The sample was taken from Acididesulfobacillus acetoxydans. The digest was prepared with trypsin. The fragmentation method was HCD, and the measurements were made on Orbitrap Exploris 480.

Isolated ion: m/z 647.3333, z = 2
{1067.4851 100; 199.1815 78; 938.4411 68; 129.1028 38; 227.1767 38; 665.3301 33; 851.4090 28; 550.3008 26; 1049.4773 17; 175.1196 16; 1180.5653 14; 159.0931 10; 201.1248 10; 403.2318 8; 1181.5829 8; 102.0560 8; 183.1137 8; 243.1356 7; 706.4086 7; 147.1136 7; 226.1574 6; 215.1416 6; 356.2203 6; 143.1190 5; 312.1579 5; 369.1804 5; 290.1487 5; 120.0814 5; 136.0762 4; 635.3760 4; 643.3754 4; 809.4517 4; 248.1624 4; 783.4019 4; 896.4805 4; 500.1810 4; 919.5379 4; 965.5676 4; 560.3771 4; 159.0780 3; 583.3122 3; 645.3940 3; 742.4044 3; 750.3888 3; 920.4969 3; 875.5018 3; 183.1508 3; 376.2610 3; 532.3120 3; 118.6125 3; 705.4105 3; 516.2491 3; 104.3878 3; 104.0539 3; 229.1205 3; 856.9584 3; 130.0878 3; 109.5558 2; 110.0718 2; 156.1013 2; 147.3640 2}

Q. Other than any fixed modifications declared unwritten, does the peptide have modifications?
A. No modification to report.

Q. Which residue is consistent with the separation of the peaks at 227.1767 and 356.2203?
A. Difference 129.0436, in line with glutamate (E) (residue mass 129.0426).

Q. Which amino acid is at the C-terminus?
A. Arginine, i.e. R.

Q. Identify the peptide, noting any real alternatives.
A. LLESWDFLDR
Confidence: 99%
Alternative assignments: -

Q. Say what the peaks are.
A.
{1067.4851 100 [y8]; 199.1815 78 [a2]; 938.4411 68 [y7]; 129.1028 38 [unassigned]; 227.1767 38 [b2]; 665.3301 33 [y5]; 851.4090 28 [y6]; 550.3008 26 [y4]; 1049.4773 17 [y8-H2O]; 175.1196 16 [y1]; 1180.5653 14 [y9]; 159.0931 10 [W immonium]; 201.1248 10 [internal LD-CO]; 403.2318 8 [y3]; 1181.5829 8 [unassigned]; 102.0560 8 [E immonium]; 183.1137 8 [unassigned]; 243.1356 7 [internal LE]; 706.4086 7 [unassigned]; 147.1136 7 [unassigned]; 226.1574 6 [unassigned]; 215.1416 6 [internal LE-CO]; 356.2203 6 [b3]; 143.1190 5 [unassigned]; 312.1579 5 [unassigned]; 369.1804 5 [unassigned]; 290.1487 5 [y2]; 120.0814 5 [F immonium]; 136.0762 4 [unassigned]; 635.3760 4 [unassigned]; 643.3754 4 [unassigned]; 809.4517 4 [unassigned]; 248.1624 4 [unassigned]; 783.4019 4 [unassigned]; 896.4805 4 [unassigned]; 500.1810 4 [unassigned]; 919.5379 4 [unassigned]; 965.5676 4 [unassigned]; 560.3771 4 [unassigned]; 159.0780 3 [unassigned]; 583.3122 3 [unassigned]; 645.3940 3 [unassigned]; 742.4044 3 [unassigned]; 750.3888 3 [unassigned]; 920.4969 3 [unassigned]; 875.5018 3 [unassigned]; 183.1508 3 [unassigned]; 376.2610 3 [unassigned]; 532.3120 3 [unassigned]; 118.6125 3 [unassigned]; 705.4105 3 [unassigned]; 516.2491 3 [internal LESW]; 104.3878 3 [unassigned]; 104.0539 3 [unassigned]; 229.1205 3 [internal LD]; 856.9584 3 [unassigned]; 130.0878 3 [unassigned]; 109.5558 2 [unassigned]; 110.0718 2 [unassigned]; 156.1013 2 [unassigned]; 147.3640 2 [unassigned]}